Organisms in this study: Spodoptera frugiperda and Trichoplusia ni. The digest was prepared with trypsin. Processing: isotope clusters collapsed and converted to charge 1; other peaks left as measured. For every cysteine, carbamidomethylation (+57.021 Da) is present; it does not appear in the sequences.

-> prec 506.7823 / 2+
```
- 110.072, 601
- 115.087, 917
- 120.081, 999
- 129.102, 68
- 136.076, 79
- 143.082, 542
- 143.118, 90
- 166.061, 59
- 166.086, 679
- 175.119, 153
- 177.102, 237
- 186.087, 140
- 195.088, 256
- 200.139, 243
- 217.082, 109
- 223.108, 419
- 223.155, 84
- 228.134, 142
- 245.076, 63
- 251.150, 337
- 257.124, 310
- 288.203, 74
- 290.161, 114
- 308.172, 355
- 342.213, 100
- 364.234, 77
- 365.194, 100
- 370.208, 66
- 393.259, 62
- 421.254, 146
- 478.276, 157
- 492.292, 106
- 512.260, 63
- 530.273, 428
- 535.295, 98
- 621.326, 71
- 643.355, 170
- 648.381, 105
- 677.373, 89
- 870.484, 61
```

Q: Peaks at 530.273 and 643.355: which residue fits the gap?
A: The peaks are 113.082 apart, matching leucine or isoleucine (L/I) with residue mass 113.084.

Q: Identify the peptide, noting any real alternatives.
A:
1. AANILHGLGF - almost certain

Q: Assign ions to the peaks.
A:
166.086  y1
223.108  y2
530.273  y5
643.355  y6
870.484  y8
143.082  b2
257.124  b3
370.208  b4
677.373  b7
115.087  a2
342.213  a4
186.087  internal AN
195.088  internal HG
200.139  internal NI-CO
223.155  internal LH-CO
228.134  internal NI
251.150  internal LH
308.172  internal LHG
364.234  internal ILH
365.194  internal HGLG
421.254  internal ILHG
478.276  internal NILH
110.072  imm. H
120.081  imm. F

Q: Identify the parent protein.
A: ATP-binding cassette sub-family F member 2 (SFRICE_012479, A0A2H1VII9, Spodoptera frugiperda), residues 206 to 215; number of other genes with the same peptide: 2.

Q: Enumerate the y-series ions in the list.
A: y1, y2, y5, y6 and y8.